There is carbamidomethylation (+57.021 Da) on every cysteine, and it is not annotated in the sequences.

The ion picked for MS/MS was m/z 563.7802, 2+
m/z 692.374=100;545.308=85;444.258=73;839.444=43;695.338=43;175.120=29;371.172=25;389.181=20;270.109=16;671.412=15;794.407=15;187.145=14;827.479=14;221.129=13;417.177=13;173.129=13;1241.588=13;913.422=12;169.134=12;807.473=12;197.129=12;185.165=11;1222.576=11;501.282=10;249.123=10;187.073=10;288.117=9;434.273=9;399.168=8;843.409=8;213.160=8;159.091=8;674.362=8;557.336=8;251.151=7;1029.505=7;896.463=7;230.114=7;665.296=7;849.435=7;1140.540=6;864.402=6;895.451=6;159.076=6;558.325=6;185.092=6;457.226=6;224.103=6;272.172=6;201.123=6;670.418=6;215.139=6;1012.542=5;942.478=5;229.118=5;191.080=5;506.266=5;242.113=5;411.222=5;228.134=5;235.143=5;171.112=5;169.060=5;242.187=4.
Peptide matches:
1. EGTFFTPATR: confident
Mods: none; Elemental formula: C51H75N13O16; Organism: Streptomyces rimosus; Neutral mass: 1125.546 Da; Residues whose order the peaks leave open: E1-G2, P7-T9
Peaks accounted for:
y6	692.374
y5	545.308
y4	444.258
y7	839.444
y1	175.120
b3-H2O	270.109
int TF-CO	221.129
b4-H2O	417.177
int TF	249.123
b2	187.073
b3	288.117
y6-H2O	674.362
b6-H2O	665.296
a2	159.076
y7-H2O²⁺	411.222
b2-H2O	169.060

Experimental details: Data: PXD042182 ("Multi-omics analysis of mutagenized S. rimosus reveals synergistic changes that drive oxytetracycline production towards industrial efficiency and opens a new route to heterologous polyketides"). The origin of the sample is Streptomyces rimosus subsp. rimosus. Sample details: material: cells. Proteins were proteolysed with trypsin. Data were collected on Q Exactive HF. Fragment peaks have been charge-reduced to 1+ wherever their charge could be determined.